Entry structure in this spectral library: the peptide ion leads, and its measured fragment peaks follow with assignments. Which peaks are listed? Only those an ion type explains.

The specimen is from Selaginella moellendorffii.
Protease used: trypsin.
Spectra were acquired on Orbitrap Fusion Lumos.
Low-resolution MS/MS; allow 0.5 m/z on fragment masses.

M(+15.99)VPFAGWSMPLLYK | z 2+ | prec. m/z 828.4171
562.48	5	b5
619.53	3	b6
633.58	7	y5
705.75	100	y12 2+
764.68	5	y6
765.70	3	y6 13C
805.58	7	b7
806.64	3	b7 13C
851.72	10	y7
852.69	5	y7 13C
1023.75	7	b9
1024.75	4	b9 13C
1037.86	3	y8
1038.89	2	y8 13C
1094.89	14	y9
1095.81	10	y9 13C
1165.77	5	y10
1166.90	4	y10 13C
1346.94	3	b12
1410.03	20	y12
ID confidence: confident, 99%

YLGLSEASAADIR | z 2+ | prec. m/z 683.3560
288.26	10	y2
419.38	9	a4
474.40	9	y4
632.49	28	y6
663.51	15	b6
674.31	54	prec-H2O 2+
703.64	24	y7
734.60	10	b7
821.62	100	b8
822.59	57	b8 13C
832.59	27	y8
833.69	15	y8 13C
919.69	62	y9
920.63	23	y9 13C
1078.68	22	b11
1089.78	47	y11
1090.75	17	y11 13C
ID confidence: confident, 99%